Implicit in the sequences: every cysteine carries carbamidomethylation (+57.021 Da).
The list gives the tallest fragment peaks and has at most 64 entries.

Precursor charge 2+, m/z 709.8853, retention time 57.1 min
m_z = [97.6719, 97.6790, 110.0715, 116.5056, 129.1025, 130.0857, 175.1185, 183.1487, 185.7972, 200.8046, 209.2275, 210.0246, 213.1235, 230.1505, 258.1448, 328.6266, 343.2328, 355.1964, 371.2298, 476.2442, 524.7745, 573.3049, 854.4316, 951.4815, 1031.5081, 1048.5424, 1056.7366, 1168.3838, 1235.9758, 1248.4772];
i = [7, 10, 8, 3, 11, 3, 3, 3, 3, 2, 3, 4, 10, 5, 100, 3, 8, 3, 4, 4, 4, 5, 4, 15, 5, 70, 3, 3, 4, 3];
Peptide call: SGLLPPSYKQNSK (high)
PTMs: none
Calculated mass: 1417.7565 Da
Cleavages seen: 5 of 12
From protein: Uncharacterized protein (LtaPh_2809900, A0A640KKK0)
Position in protein: 122-134
Observed mass: 1417.756 Da
Ions assigned:
y1-H2O: 129.1025
y1-NH3: 130.0857
a3: 230.1505
b3: 258.1448
a4: 343.2328
b4: 371.2298
y4: 476.2442
y9(2+): 524.7745
int. PPSYK: 573.3049
y7: 854.4316
y8: 951.4815
y9-NH3: 1031.5081
y9: 1048.5424

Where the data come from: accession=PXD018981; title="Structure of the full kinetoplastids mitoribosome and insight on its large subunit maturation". Species in the dataset: Leishmania tarentolae and Trypanosoma cruzi cruzi. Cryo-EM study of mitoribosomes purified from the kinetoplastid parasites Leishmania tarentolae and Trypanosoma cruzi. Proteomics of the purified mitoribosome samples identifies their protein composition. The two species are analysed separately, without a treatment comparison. Proteolysis: trypsin. Note that the data were acquired on Q Exactive with HCD fragmentation.